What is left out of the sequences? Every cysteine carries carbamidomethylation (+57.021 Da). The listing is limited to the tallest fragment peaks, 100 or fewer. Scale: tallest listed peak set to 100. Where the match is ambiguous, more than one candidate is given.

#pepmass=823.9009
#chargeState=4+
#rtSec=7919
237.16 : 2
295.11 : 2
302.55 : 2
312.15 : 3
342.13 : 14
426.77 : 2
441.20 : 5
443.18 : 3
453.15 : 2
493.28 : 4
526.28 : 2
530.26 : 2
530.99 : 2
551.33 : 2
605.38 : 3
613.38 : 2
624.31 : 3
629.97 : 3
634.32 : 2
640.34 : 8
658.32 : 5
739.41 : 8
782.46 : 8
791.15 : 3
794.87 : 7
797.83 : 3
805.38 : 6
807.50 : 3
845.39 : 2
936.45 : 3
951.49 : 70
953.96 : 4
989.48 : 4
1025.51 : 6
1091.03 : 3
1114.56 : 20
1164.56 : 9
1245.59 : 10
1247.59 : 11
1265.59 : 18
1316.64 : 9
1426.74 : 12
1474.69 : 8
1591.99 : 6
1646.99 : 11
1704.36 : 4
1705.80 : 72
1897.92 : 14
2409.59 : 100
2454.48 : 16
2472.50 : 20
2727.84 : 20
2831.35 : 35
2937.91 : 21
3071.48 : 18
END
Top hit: DLIDRHGEEVTPEDVLSAAMYPDVFAQFK (confidence 90%)
Mods: none; Chemical formula: C147H222N36O48S; Error: -0.4 ppm; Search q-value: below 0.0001; Protein match: Pyruvate carboxylase, mitochondrial (Pc, P52873); Species: Rattus norvegicus; Order not shown by the fragments: D1-E8, E9-V10, P12-V15, S17-A18, P22-D23, A26-K29
Peaks accounted for:
295.11,int. MY
312.15,int. PDV
342.13,int. PED
441.20,int. PEDV
443.18,int. TPED
493.28,y4
530.26,int. PDVFA
624.31,b11-H2O++
640.34,y5
658.32,int. PDVFAQ
739.41,y6
794.87,b14-H2O++
936.45,b8
951.49,y8
1114.56,y9
1164.56,b10
1245.59,y10
1247.59,b11-H2O
1265.59,b11
1316.64,y11
1474.69,y13
1705.80,b15

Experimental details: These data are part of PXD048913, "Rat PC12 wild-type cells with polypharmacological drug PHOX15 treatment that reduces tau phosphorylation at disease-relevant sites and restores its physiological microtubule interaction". The sample was obtained from Rattus norvegicus. The digesting enzyme was trypsin. The spectra were recorded on Q Exactive.